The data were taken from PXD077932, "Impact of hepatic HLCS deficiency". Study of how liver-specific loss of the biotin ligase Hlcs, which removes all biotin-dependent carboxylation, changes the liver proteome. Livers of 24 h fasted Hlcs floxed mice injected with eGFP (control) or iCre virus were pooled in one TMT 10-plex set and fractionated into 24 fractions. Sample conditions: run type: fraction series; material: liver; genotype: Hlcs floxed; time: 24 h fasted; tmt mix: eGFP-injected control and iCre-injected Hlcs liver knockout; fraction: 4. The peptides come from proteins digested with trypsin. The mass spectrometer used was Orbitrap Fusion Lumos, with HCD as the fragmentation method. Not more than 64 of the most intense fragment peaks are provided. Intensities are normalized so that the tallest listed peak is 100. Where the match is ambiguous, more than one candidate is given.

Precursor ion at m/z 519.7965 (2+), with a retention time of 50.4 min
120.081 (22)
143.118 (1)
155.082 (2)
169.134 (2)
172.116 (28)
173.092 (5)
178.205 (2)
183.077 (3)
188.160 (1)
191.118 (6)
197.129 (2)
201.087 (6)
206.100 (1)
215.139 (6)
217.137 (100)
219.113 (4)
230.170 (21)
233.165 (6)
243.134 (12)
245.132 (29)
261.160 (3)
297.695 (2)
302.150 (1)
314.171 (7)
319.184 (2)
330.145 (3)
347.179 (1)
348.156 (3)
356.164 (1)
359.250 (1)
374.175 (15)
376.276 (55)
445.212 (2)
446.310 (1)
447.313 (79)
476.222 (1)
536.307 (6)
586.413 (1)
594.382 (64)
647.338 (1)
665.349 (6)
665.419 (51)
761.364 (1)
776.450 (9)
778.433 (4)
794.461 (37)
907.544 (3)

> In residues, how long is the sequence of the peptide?
It has 7 residues.

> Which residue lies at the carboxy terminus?
K, lysine.

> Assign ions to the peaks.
[(376.276, "y1 +K(tmt)"), (447.313, "y2 +A"), (594.382, "y3 +F"), (665.419, "y4 +A"), (794.461, "y5 +E"), (907.544, "y6 +L"), (245.132, "b2 +ML"), (374.175, "b3 +E"), (445.212, "b4 +A"), (359.250, "y1-NH3"), (776.450, "y5-H2O"), (356.164, "b3-H2O"), (217.137, "a2"), (173.092, "int. EA-CO"), (183.077, "int. EA-H2O"), (191.118, "int. AF-CO"), (201.087, "int. EA"), (215.139, "int. LE-CO"), (219.113, "int. AF"), (243.134, "int. LE"), (314.171, "int. LEA"), (330.145, "int. EAF-H2O"), (348.156, "int. EAF"), (120.081, "imm. F"), (230.170, "tag ion")]

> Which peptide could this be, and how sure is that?
* MLEAFAK(tmt), probability 99%